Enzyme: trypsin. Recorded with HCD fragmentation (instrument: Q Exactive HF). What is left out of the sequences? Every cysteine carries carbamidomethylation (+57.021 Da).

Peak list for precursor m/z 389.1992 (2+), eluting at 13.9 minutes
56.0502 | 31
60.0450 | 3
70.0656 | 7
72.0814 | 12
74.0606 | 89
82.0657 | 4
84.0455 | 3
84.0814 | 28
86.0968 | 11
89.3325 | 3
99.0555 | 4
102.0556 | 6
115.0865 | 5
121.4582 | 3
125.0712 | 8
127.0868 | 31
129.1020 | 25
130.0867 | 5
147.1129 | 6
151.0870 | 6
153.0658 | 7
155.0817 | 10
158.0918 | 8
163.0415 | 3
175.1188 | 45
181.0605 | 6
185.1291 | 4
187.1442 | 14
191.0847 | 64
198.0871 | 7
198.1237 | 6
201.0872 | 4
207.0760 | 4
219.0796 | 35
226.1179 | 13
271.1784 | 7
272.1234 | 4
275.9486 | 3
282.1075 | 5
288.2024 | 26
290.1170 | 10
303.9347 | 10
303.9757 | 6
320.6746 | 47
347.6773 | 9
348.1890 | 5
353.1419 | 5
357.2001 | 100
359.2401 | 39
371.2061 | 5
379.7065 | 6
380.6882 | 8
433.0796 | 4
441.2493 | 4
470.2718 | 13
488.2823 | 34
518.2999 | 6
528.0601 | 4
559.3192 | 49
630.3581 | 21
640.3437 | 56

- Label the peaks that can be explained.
  175.1188 -> y1 +R, 288.2024 -> y2 +L, 359.2401 -> y3 +A, 488.2823 -> y4 +E, 559.3192 -> y5 +A, 630.3581 -> y6 +A, 219.0796 -> b2 +M[Oxidation]A, 290.1170 -> b3 +A, 158.0918 -> y1-NH3, 271.1784 -> y2-NH3, 470.2718 -> y4-H2O, 155.0817 -> b2-CH4SO, 226.1179 -> b3-CH4SO, 191.0847 -> a2, 357.2001 -> parent-CH4SO²⁺, 380.6882 -> parent-NH3²⁺, 272.1234 -> internal AAE, 84.0455 -> immonium E-H2O, 86.0968 -> immonium L/I, 102.0556 -> immonium E

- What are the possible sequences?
  M[Oxidation]AAEALR (near certain)